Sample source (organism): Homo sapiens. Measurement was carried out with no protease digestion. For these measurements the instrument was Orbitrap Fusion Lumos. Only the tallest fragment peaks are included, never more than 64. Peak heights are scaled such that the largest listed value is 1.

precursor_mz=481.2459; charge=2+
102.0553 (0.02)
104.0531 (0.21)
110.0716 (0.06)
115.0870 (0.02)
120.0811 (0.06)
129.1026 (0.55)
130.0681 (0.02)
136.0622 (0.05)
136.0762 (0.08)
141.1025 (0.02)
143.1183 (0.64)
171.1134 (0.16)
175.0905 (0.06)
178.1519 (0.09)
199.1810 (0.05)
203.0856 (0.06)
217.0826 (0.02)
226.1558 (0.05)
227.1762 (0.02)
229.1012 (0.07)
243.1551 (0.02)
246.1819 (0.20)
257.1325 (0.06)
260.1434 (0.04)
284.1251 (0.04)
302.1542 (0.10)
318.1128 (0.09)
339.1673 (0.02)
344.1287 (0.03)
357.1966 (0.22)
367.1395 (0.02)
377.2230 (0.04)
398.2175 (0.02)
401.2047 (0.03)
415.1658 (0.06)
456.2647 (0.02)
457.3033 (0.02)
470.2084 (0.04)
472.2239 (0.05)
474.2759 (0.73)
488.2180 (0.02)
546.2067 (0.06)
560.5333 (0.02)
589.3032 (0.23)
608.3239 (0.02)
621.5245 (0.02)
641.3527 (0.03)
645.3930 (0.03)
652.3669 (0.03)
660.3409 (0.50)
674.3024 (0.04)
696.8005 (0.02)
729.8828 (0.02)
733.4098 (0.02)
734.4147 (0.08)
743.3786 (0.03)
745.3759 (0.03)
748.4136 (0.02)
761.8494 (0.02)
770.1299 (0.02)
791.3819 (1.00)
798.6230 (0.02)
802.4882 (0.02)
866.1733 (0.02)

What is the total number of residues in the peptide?
9 residues long.

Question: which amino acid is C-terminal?
Valine (V)

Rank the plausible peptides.
GLMADPMKV
Conf.: near certain

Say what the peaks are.
mz,ion
104.0531,imm M
143.1183,a(2)
171.1134,b(2)
175.0905,int MA-CO
203.0856,int MA
229.1012,int PM
246.1819,y(2)
260.1434,int MK
284.1251,int ADP
302.1542,b(3)
318.1128,int MAD
344.1287,int DPM
357.1966,int PMK
377.2230,y(3)
415.1658,int MADP
456.2647,y(4)-H2O
470.2084,b(5)-H2O
472.2239,int DPMK
474.2759,y(4)
488.2180,b(5)
589.3032,y(5)
660.3409,y(6)
791.3819,y(7)

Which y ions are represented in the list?
y2, y3, y4, y5, y6 and y7.